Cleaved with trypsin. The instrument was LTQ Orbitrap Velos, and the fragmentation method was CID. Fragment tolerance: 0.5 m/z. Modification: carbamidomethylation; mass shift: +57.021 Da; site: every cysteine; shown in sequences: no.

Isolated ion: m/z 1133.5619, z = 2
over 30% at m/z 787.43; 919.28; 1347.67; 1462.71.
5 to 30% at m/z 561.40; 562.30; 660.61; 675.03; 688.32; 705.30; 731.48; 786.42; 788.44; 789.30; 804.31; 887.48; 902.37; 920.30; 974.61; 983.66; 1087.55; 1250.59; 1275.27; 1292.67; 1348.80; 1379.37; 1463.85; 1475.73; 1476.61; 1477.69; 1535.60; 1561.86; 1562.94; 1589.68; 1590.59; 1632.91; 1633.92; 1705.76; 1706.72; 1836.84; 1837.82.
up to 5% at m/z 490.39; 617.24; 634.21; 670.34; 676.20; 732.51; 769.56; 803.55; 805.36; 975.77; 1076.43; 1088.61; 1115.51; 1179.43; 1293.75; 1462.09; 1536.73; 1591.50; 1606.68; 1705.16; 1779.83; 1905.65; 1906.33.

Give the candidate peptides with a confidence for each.
NWEGFAVDPYLSGVAVAESVR (prob. 99%)

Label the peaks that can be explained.
490.39,y4
561.40,y5 +A
660.61,y6 +V
731.48,y7 +A
887.48,y9 +GV
974.61,y10 +S
1087.55,y11 +L
1250.59,y12 +Y
1347.67,y13 +P
1462.71,y14 +D
1561.86,y15 +V
1632.91,y16 +A
1779.83,y17 +F
1836.84,y18 +G
983.66,y19^2 +E
634.21,b5
705.30,b6 +A
804.31,b7 +V
1179.43,b10 +DPY
1292.67,b11 +L
1535.60,b14 +SGV
1606.68,b15 +A
1705.76,b16 +V
617.24,b5-NH3
688.32,b6-NH3
786.42,b7-H2O
787.43,b7-NH3
902.37,b8-NH3
1589.68,b15-NH3
919.28,b8 or y18^2
562.30,y5+i
732.51,y7+i
788.44,b7-NH3+i
805.36,b7+i
975.77,y10+i
1088.61,y11+i
1293.75,b11+i
1348.80,y13+i
1463.85,y14+i
1536.73,b14+i
1562.94,y15+i
1633.92,y16+i
1706.72,b16+i
1837.82,y18+i